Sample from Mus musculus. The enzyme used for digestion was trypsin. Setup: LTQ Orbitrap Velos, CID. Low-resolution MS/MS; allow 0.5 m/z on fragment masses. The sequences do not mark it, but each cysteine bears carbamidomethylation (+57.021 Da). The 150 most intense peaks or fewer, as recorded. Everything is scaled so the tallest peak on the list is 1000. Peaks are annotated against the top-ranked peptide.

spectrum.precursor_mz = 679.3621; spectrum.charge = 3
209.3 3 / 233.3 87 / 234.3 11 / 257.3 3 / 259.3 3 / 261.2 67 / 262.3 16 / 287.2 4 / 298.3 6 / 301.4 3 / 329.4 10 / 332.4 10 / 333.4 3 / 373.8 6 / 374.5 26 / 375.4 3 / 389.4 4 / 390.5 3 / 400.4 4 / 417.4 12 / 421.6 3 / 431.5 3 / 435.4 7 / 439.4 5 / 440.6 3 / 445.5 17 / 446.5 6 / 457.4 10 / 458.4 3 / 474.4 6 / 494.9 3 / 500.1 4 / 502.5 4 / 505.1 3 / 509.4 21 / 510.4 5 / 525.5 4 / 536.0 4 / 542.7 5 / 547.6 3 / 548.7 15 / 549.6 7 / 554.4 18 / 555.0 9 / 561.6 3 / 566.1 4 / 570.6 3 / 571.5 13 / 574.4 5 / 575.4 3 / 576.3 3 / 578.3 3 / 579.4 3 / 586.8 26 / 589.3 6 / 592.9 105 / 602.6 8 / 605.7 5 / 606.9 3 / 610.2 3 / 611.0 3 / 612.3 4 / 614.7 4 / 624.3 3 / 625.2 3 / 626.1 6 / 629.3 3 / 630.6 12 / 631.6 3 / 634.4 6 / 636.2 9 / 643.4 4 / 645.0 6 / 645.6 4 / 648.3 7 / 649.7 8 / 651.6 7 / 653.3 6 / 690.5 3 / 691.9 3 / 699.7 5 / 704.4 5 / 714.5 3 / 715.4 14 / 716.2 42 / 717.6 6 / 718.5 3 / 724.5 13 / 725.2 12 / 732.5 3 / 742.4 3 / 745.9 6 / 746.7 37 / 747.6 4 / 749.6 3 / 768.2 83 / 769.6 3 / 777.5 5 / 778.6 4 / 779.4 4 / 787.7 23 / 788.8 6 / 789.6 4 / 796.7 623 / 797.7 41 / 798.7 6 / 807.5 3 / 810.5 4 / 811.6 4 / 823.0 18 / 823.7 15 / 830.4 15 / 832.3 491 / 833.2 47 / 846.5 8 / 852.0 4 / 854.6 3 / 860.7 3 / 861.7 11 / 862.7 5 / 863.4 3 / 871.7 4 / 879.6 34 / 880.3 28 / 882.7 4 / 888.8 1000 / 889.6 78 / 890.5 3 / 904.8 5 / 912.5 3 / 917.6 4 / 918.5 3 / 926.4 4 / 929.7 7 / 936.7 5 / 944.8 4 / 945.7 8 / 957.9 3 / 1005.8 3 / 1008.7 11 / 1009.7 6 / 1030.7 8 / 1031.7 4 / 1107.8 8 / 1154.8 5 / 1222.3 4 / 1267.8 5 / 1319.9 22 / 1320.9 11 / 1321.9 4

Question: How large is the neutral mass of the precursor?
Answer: 2035.064 Da, the result of (m/z minus 1.00728) times 3.

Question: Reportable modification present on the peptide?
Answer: Yes - a heavy SILAC label on K14 and a heavy SILAC label on K18.

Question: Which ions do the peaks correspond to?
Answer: 509.4 (y_4), 746.7 (y_6), 1319.9 (y_11), 768.2 (y_13 2+), 796.7 (y_14 2+), 832.3 (y_15 2+), 888.8 (y_16 2+), 592.9 (y_16 3+), 261.2 (b_2), 374.5 (b_3), 787.7 (y_14-H2O 2+), 879.6 (y_16-H2O 2+), 233.3 (a_2), 375.4 (b_3 isotope), 510.4 (y_4 isotope), 747.6 (y_6 isotope), 1320.9 (y_11 isotope)

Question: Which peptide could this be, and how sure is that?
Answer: FILAGSQPDVFDTK[+8.0142]PQEK[+8.0142] (confidence 99%)

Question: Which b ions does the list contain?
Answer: b2 and b3.

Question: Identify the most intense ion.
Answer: m/z 888.8, ion y_16 2+, the last 16 residues (LAGSQPDVFDTKPQEK), charge 2+.